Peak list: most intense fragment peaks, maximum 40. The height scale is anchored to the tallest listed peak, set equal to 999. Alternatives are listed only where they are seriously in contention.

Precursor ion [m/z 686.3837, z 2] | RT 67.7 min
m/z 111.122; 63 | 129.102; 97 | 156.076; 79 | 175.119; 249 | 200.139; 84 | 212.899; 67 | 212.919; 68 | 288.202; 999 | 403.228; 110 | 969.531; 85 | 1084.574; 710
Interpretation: RLEGALTIDDLR
Confidence: fairly high, 90%
Modified residues: none
Elemental formula: C58H102N18O20
Monoisotopic mass: 1370.7518 Da
Cleavages seen: 3 of 11
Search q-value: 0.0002
Neutral mass: 1370.753 Da
Order not fixed by the main ion series: R1-D9
Assignments: y1 (175.12), y2 (288.20), y3 (403.23), b9 (969.53)

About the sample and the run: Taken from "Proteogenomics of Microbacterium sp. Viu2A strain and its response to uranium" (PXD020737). Taxonomy: Microbacterium sp. Experimental condition: strain: Viu2A. Proteolysis: trypsin. Data acquired on Q Exactive HF.